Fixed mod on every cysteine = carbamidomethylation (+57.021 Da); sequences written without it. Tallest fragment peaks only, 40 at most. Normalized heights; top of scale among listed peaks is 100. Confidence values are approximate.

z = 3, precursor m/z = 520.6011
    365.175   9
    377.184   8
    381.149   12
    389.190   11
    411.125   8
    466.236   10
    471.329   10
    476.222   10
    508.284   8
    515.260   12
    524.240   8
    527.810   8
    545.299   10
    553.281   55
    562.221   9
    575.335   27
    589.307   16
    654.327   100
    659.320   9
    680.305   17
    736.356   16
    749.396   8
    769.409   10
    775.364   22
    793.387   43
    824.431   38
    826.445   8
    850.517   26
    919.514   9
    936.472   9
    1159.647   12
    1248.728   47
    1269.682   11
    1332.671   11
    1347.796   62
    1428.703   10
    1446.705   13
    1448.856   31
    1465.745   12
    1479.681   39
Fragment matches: 553.281: y4, 654.327: y5 +T, 824.431: y7 +GL, 1446.705: y12, 736.356: b6, 793.387: b7 +G, 389.190: y3-NH3, 749.396: y6-H2O, 1428.703: y12-H2O, 476.222: b4-H2O, 589.307: b5-H2O, 775.364: b7-H2O, 377.184: int. TFQ, 381.149: int. N(+0.98)HQ
Shortlist:
1. LN(+0.98)HQLEGLTFQMK (prob. 50%)
2. LNHQ(+0.98)LEGLTFQMK (prob. 40%)
From protein: Apolipoprotein A-IV (APOA4, P06727)
Protein positions: 234-246
Species: Homo sapiens
Precursor neutral mass: 1558.781 Da

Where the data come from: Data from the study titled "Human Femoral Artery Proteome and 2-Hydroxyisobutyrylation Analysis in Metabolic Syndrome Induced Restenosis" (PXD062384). The sample material stems from Homo sapiens. Peptides were produced with trypsin as the protease. Instrument of acquisition: timsTOF Pro. Fragments with a clear isotope pattern were recalculated as singly charged ions.